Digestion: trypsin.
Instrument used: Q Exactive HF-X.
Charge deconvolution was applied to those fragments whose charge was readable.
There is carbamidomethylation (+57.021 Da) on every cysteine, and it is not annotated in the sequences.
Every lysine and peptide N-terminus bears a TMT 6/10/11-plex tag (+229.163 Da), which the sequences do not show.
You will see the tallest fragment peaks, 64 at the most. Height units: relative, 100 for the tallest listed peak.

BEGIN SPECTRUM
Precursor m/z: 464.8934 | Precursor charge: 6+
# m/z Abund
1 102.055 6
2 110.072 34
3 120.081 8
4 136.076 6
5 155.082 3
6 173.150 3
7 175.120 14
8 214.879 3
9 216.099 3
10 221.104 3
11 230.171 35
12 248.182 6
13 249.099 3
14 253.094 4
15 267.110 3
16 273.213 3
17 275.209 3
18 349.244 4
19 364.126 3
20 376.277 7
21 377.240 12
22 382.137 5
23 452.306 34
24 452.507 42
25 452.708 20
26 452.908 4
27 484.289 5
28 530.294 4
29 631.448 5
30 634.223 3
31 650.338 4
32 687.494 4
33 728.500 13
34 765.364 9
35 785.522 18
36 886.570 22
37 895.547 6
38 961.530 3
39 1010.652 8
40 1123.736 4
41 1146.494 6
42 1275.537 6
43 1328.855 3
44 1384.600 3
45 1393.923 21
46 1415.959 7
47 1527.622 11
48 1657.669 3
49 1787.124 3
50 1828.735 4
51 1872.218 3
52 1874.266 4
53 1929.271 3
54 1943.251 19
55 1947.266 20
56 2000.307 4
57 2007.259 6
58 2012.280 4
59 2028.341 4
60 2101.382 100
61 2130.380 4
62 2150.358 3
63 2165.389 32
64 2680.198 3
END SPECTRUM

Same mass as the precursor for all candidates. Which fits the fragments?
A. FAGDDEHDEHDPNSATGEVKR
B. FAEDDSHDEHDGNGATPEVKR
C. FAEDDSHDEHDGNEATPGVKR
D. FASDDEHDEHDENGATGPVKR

D, namely FASDDEHDEHDENGATGPVKR.

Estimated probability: 99%
Fragment matches: 102.06 [immonium E], 110.07 [immonium H], 120.08 [immonium F], 175.12 [y1], 230.17 [intact tag], 349.24 [a1], 364.13 [DEH-H2O internal], 377.24 [b1], 382.14 [DEH internal], 631.45 [y3], 650.34 [b4], 728.50 [y4], 765.36 [b5], 785.52 [y5], 886.57 [y6], 1146.49 [b8], 1275.54 [b9], 1527.62 [b11]